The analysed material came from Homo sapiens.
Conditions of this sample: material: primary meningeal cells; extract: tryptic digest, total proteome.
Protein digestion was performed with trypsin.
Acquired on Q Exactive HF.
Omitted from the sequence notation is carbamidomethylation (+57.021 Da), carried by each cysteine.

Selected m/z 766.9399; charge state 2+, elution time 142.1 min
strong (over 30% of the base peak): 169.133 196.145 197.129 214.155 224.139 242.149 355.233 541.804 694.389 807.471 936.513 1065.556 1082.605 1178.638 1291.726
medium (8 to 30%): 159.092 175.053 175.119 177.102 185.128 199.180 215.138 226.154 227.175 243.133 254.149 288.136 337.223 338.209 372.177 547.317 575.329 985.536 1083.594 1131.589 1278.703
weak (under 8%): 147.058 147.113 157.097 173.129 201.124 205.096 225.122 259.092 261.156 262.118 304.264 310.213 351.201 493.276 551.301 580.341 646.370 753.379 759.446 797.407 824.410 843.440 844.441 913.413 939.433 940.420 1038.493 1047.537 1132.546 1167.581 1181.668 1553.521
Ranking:
- QLILEEIFTSLAR (confidence 0.99)
Mods: none
Chemical formula: C70H117N17O21
Theoretical neutral mass: 1531.8610 Da
Precursor error: +2.8 ppm
Bond coverage: 8 of 12
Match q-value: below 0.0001
From protein: Nipped-B-like protein (NIPBL, Q6KC79)
Residues whose order the peaks leave open: Q1-L2, T9-A12
Peak labels: 1178.638 (y10), 1065.556 (y9), 1291.726 (y11), 936.513 (y8), 214.155 (a2), 242.149 (b2), 694.389 (y6), 807.471 (y7), 355.233 (b3), 224.139 (b2-H2O), 175.119 (y1), 337.223 (b3-H2O), 243.133 (LE internal), 547.317 (y5), 199.180 (LI-CO internal), 227.175 (LI internal), 338.209 (b3-NH3), 215.138 (LE-CO internal), 372.177 (LEE internal), 185.128 (LA internal), 225.122 (b2-NH3), 201.124 (SL internal), 173.129 (SL-CO internal), 259.092 (EE internal), 646.370 (y11++), 1047.537 (y9-H2O)